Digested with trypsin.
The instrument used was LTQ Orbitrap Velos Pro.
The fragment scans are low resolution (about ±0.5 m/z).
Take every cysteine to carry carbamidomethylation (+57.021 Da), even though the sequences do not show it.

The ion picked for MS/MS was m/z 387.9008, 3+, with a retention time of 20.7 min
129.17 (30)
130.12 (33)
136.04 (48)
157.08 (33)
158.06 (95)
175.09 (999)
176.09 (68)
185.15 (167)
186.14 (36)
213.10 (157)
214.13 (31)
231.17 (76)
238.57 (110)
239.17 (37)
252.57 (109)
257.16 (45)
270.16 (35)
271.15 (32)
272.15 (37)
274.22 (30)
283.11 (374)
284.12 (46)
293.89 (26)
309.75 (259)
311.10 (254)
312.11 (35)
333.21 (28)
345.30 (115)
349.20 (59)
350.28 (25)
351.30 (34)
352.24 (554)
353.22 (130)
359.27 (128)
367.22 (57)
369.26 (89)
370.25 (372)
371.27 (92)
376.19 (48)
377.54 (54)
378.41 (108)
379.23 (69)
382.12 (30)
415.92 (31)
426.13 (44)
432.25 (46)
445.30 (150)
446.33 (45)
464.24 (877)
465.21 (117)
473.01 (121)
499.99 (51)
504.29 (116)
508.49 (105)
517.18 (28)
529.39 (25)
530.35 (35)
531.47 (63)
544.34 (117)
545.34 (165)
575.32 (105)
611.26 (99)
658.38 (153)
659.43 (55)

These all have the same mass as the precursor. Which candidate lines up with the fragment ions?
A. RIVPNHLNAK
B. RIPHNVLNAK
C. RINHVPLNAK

Option B. Count the b and y ions that match: 10 for A, 13 for B and 10 for C.

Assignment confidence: 0.99
Fragment ions: 445.30 -> y4, 544.34 -> y5 +V, 658.38 -> y6 +N, 270.16 -> b2 +RI, 367.22 -> b3 +P, 504.29 -> b4 +H, 252.57 -> b4(2+), 309.75 -> b5(2+) +N, 359.27 -> b6(2+) +V, 473.01 -> b8(2+) +LN, 508.49 -> b9(2+) +A, 349.20 -> b3-18, 464.24 -> b8-18(2+) or b8-17(2+), 446.33 -> y4 M+1, 659.43 -> y6 M+1